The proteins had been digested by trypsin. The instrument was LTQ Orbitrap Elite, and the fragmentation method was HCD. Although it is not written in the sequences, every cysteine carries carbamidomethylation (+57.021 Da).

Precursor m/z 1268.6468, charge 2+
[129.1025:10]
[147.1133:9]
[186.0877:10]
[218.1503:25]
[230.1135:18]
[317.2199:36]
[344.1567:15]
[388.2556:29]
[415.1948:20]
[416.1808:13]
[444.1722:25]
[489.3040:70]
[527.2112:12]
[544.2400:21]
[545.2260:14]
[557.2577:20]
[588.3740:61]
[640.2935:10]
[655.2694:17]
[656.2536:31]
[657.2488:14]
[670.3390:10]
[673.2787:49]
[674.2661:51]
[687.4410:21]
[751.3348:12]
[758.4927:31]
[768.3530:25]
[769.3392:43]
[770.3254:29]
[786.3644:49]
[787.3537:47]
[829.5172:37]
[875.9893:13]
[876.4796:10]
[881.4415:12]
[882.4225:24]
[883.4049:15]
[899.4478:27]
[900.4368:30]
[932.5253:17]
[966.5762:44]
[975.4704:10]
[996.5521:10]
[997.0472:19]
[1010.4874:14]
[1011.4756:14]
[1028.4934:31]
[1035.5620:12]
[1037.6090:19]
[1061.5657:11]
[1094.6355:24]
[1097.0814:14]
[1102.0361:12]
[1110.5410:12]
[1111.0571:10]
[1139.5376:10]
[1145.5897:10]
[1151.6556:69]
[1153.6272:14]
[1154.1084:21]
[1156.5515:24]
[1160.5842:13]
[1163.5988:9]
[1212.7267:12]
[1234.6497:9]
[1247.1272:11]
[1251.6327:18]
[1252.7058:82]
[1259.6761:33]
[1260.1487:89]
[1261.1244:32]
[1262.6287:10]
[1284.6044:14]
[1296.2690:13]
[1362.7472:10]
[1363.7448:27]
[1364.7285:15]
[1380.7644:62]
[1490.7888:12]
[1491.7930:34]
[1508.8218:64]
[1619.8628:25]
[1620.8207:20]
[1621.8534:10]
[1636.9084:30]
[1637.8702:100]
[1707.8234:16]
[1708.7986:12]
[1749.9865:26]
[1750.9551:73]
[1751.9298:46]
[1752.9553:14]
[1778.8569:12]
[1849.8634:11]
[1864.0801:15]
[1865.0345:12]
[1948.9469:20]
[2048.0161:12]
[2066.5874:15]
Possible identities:
#1 TQNAEEIIQ(deam)QQTGGAHAAVVTAVAK | confident, 98%
Calculated monoisotopic mass: 2535.2929 Da
Mass error: -5.5 ppm
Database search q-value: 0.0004
Measured neutral mass: 2535.279 Da
Order not fixed by the main ion series: T1-Q2
Identified fragments: 129.1025 (y1-18), 147.1133 (y1), 186.0877 (internal NA), 218.1503 (y2), 230.1135 (b2), 317.2199 (y3), 344.1567 (b3), 388.2556 (y4), 415.1948 (b4), 444.1722 (internal NAEE), 489.3040 (y5), 527.2112 (b5-17), 544.2400 (b5), 588.3740 (y6), 655.2694 (b6-18), 656.2536 (b6-17), 673.2787 (b6), 687.4410 (y7), 768.3530 (b7-18), 769.3392 (b7-17), 786.3644 (b7), 829.5172 (y9), 875.9893 (y18^2+), 881.4415 (b8-18), 882.4225 (b8-17), 899.4478 (b8), 932.5253 (y19^2+), 966.5762 (y10), 997.0472 (y20^2+), 1010.4874 (b9-18), 1011.4756 (b9-17), 1028.4934 (b9), 1037.6090 (y11), 1061.5657 (y21^2+), 1094.6355 (y12), 1097.0814 (y22^2+), 1102.0361 (b22-17^2+), 1110.5410 (b22^2+), 1139.5376 (b10-17), 1145.5897 (y23-17^2+), 1151.6556 (y13), 1154.1084 (y23^2+), 1156.5515 (b10), 1252.7058 (y14), 1260.1487 (precursor-17^2+), 1284.6044 (b11), 1362.7472 (y15-18), 1363.7448 (y15-17), 1380.7644 (y15), 1491.7930 (y16-17), 1508.8218 (y16), 1619.8628 (y17-18), 1620.8207 (y17-17), 1637.8702 (y17), 1707.8234 (b16), 1750.9551 (y18), 1778.8569 (b17), 1849.8634 (b18), 1948.9469 (b19), 2048.0161 (b20)